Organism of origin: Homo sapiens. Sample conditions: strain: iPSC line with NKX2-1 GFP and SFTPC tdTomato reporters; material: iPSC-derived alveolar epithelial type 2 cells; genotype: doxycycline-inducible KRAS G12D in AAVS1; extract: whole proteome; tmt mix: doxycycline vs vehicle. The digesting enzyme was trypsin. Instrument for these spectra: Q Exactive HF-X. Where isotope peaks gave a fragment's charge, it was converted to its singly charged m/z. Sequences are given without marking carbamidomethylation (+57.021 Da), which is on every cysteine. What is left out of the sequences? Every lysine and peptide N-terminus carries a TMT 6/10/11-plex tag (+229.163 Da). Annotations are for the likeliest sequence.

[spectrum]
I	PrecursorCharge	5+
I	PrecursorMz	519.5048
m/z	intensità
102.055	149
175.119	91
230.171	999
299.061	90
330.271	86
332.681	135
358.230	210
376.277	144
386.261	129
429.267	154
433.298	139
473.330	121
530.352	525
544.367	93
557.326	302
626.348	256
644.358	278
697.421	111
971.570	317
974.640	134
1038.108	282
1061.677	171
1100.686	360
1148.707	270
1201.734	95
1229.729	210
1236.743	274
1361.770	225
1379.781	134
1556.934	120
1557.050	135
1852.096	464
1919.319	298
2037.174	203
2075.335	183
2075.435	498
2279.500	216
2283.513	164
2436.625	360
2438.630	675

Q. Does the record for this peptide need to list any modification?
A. None to report.

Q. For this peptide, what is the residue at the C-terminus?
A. Lysine, symbol K.

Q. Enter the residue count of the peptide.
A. Its length is 17 residues.

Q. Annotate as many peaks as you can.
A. 376.277 is y1 | 433.298 is y2 | 530.352 is y3 | 974.640 is y5 | 1061.677 is y6 | 1148.707 is y7 | 2037.174 is y13 | 358.230 is b1 | 429.267 is b2 | 557.326 is b4 | 644.358 is b5 | 1100.686 is b7 | 1229.729 is b8 | 626.348 is b5-H2O | 1201.734 is a8 | 544.367 is internal SVK | 102.055 is E immonium | 230.171 is cleaved tag

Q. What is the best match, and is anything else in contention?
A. QAGASVKEESSSSKPGK
Match confidence: secure

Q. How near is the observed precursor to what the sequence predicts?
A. Calculated m/z: 519.5052; error: -0.7 ppm.